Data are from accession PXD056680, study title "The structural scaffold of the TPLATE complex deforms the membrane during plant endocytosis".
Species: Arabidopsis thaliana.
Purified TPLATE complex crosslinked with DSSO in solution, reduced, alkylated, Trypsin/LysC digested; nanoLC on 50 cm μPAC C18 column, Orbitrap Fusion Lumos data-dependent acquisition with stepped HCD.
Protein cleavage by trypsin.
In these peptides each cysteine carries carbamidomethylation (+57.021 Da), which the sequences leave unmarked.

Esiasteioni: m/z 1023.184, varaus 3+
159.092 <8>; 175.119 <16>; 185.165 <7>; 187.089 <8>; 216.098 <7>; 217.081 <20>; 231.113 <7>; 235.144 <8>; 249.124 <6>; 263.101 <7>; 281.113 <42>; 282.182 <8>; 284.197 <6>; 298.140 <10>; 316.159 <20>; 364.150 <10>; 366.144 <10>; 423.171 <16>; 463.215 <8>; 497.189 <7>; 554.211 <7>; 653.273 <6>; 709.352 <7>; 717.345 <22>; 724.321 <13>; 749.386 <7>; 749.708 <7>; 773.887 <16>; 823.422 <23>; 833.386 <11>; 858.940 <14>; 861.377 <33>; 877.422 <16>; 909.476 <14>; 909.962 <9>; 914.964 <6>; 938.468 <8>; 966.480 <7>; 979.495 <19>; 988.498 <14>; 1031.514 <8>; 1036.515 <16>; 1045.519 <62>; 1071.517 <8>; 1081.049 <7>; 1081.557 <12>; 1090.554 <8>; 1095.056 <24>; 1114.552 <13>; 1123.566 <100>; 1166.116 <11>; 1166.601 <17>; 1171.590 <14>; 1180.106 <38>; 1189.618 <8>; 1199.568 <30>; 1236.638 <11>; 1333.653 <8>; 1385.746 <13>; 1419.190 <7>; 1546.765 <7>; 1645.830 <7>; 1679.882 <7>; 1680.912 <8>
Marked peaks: 1123.566 b21²⁺; 1045.519 b19²⁺; 281.113 y2; 1180.106 b22²⁺; 861.377 b7; 1199.568 b10; 1095.056 b20²⁺; 823.422 b14²⁺; 717.345 b12²⁺; 217.081 int. SE; 979.495 b18-H2O²⁺; 1036.515 b19-H2O²⁺; 773.887 b13²⁺; 423.171 b3; 858.940 b15²⁺; 988.498 b18²⁺; 1171.590 b22-NH3²⁺; 1114.552 b21-H2O²⁺; 724.321 b6; 1236.638 b23²⁺; 833.386 a7; 364.150 int. SEF; 1333.653 y13-H2O; 235.144 a2; 1071.517 b9; 263.101 y2-H2O; 554.211 b4; 1546.765 b13; 1645.830 b14; 497.189 y4; 216.098 int. TN; 653.273 b5; 284.197 int. LVA
ID: VYCMVAHPLQPHLVATGTNVGIIVSEFD
ID confidence: very high
Modified residues: only the fixed ones
Calculated mass: 3066.5307 Da
Bonds covered: 19 of 27
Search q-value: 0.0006
Observed mass: 3066.530 Da
Cleavage: one end was not made by the enzyme